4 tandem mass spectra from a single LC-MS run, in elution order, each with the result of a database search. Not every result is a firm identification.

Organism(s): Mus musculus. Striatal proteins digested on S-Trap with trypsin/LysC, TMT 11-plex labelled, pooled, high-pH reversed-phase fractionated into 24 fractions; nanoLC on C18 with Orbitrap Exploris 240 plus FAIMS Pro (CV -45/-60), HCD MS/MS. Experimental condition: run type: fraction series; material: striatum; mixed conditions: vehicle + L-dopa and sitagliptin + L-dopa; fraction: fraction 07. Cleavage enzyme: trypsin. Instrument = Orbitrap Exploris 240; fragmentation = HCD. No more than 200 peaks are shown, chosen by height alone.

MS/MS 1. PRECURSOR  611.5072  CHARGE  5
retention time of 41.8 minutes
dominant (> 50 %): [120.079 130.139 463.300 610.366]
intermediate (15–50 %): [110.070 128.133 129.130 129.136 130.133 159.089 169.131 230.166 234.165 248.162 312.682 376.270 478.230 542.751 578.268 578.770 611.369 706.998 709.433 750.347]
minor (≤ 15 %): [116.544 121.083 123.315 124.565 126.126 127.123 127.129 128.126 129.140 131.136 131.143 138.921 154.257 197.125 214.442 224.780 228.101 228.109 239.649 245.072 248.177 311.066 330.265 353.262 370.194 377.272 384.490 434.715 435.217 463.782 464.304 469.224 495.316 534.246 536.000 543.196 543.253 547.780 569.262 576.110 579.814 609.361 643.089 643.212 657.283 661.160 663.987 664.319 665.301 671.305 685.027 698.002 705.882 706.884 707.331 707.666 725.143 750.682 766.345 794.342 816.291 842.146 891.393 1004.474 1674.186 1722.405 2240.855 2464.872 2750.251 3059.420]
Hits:
1. [TMT6plex]-KHEDESEAWLHRQNEEPVFSK[TMT6plex], probability 85%
2. K[TMT6plex]HEDESEAWLHRQNEEPVFSK[TMT6plex], probability 15%
Positional isomers that this scan does not fully resolve.
Precursor mass error: -13.5 ppm | Share of listed intensity explained: 63%
Fragment assignments (best match):
mz,ion
376.270,y1
463.300,y2
709.433,y4
495.316,b2
248.162,b2++
312.682,b3++
370.194,b4++
434.715,b5++
478.230,b6++
542.751,b7++
578.268,b8++
671.305,b9++
663.987,b14+++
706.998,b15+++
239.649,b2-NH3++
469.224,b6-H2O++
569.262,b8-H2O++
330.265,a1
169.131,PV-CO internal
197.125,PV internal
245.072,ED internal
110.070,imm. H
120.079,imm. F
159.089,imm. W
230.166,whole tag
126.126,tag reporter
127.123,tag reporter
127.129,tag reporter
128.126,tag reporter
128.133,tag reporter
129.130,tag reporter
129.136,tag reporter
129.140,tag reporter
130.133,tag reporter
130.139,tag reporter
131.136,tag reporter
131.143,tag reporter
121.083,imm. F isotope
377.272,y1 isotope
435.217,b5++ isotope
464.304,y2 isotope
543.253,b7++ isotope
578.770,b8++ isotope
664.319,b14+++ isotope
707.331,b15+++ isotope
707.666,b15+++ 2nd isotope

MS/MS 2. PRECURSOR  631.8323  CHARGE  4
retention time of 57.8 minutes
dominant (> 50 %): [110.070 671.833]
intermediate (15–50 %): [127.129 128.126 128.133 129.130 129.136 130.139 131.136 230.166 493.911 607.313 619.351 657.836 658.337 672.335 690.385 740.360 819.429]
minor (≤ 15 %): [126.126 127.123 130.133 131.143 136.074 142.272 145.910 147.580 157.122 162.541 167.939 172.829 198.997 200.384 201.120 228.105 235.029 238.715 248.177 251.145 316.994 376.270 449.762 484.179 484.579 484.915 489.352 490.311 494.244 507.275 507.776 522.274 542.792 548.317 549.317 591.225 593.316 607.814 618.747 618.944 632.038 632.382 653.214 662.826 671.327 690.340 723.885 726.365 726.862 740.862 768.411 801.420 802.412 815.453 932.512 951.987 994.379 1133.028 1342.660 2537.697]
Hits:
1. [TMT6plex]-LGLRNDN[Deamidated]AEEHLLEAENK[TMT6plex], probability 95%
Precursor mass error: -13.2 ppm | Share of listed intensity explained: 76%
Fragment assignments:
mz,ion
376.270,y1
490.311,y2
619.351,y3
690.385,y4
819.429,y5
932.512,y6
671.327,y15+++
449.762,b6++
507.275,b7++
542.792,b8++
607.313,b9++
1342.660,b10
671.833,b10++
740.360,b11++
493.911,b11+++
801.420,y5-H2O
662.826,b10-H2O++
251.145,HL internal
110.070,imm. H
230.166,whole tag
126.126,tag reporter
127.123,tag reporter
127.129,tag reporter
128.126,tag reporter
128.133,tag reporter
129.130,tag reporter
129.136,tag reporter
130.133,tag reporter
130.139,tag reporter
131.136,tag reporter
131.143,tag reporter
494.244,b11+++ isotope
507.776,b7++ isotope
607.814,b9++ isotope
672.335,b10++ isotope
740.862,b11++ isotope

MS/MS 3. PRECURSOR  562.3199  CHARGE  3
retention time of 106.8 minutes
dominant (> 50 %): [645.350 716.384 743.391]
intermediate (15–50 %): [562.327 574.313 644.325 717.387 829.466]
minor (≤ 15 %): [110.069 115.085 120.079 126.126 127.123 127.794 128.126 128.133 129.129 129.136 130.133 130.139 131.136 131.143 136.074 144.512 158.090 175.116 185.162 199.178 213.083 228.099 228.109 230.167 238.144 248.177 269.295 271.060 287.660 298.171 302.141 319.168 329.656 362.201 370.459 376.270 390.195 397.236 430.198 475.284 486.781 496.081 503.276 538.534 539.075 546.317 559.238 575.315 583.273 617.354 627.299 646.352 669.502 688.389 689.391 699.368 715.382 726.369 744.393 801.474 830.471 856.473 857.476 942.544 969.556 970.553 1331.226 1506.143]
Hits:
1. [TMT6plex]-C[Carbamidomethyl]LAAALIVLT[Dehydrated]ESGR, probability 50%
2. [TMT6plex]-C[Carbamidomethyl]LAAALIVLTE[Dehydrated]SGR, probability 40%
Positional isomers that this scan does not fully resolve.
Fragment assignments (best match):
mz,ion
175.116,y1
319.168,y3
644.325,y6
743.391,y7
856.473,y8
969.556,y9
390.195,b1
503.276,b2
574.313,b3
645.350,b4
716.384,b5
829.466,b6
942.544,b7
158.090,y1-NH3
302.141,y3-NH3
430.198,y4-H2O
627.299,y6-NH3
726.369,y7-NH3
362.201,a1
475.284,a2
546.317,a3
617.354,a4
688.389,a5
801.474,a6
213.083,T[Dehydrated]E internal
230.167,whole tag
126.126,tag reporter
127.123,tag reporter
128.126,tag reporter
128.133,tag reporter
129.129,tag reporter
129.136,tag reporter
130.133,tag reporter
130.139,tag reporter
131.136,tag reporter
131.143,tag reporter
575.315,b3 isotope
646.352,b4 isotope
689.391,a5 isotope
717.387,b5 isotope
744.393,y7 isotope
830.471,b6 isotope
857.476,y8 isotope
970.553,y9 isotope

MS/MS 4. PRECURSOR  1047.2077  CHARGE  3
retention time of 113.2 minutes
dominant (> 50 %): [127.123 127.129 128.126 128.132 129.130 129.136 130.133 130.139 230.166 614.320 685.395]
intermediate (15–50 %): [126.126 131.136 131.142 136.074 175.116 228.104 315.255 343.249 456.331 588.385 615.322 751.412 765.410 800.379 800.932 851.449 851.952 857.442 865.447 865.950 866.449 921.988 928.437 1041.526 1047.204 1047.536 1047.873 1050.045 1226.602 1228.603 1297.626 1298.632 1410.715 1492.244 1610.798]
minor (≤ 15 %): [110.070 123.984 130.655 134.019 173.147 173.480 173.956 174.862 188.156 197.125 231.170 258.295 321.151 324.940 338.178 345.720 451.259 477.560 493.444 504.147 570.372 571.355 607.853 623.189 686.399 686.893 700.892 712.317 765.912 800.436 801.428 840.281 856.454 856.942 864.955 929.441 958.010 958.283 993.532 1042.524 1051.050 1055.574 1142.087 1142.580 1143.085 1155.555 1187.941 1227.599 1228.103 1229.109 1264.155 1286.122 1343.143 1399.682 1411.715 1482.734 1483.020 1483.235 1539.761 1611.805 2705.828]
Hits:
1. [TMT6plex]-LLNN[Deamidated]GDK[TMT6plex]WEAEIAANIQADYLYR, probability 90%
2. [TMT6plex]-LLN[Deamidated]NGDK[TMT6plex]WEAEIAANIQADYLYR, probability 10%
Positional isomers that this scan does not fully resolve.
Precursor mass error: -12.1 ppm | Share of listed intensity explained: 78%
Fragment assignments (best match):
mz,ion
175.116,y1
338.178,y2
451.259,y3
614.320,y4
800.379,y6
928.437,y7
1041.526,y8
1155.555,y9
1226.602,y10
1297.626,y11
1410.715,y12
1539.761,y13
1610.798,y14
1142.087,y17++
343.249,b1
456.331,b2
570.372,b3
685.395,b4
857.442,b6
607.853,b7++
700.892,b8++
765.410,b9++
800.932,b10++
865.447,b11++
921.988,b12++
1050.045,b15++
321.151,y2-NH3
712.317,y5-NH3
856.942,b11-NH3++
315.255,a1
1047.204,p+++
136.074,imm. Y
230.166,whole tag
126.126,tag reporter
127.123,tag reporter
127.129,tag reporter
128.126,tag reporter
128.132,tag reporter
129.130,tag reporter
129.136,tag reporter
130.133,tag reporter
130.139,tag reporter
131.136,tag reporter
131.142,tag reporter
231.170,whole tag isotope
615.322,y4 isotope
686.399,b4 isotope
765.912,b9++ isotope
801.428,b10++ isotope
865.950,b11++ isotope
866.449,b11++ 2nd isotope
929.441,y7 isotope
1042.524,y8 isotope
1047.536,p+++ isotope
1047.873,p+++ 2nd isotope
1142.580,y17++ isotope
1143.085,y17++ 2nd isotope
1227.599,y10 isotope
1298.632,y11 isotope
1411.715,y12 isotope
1611.805,y14 isotope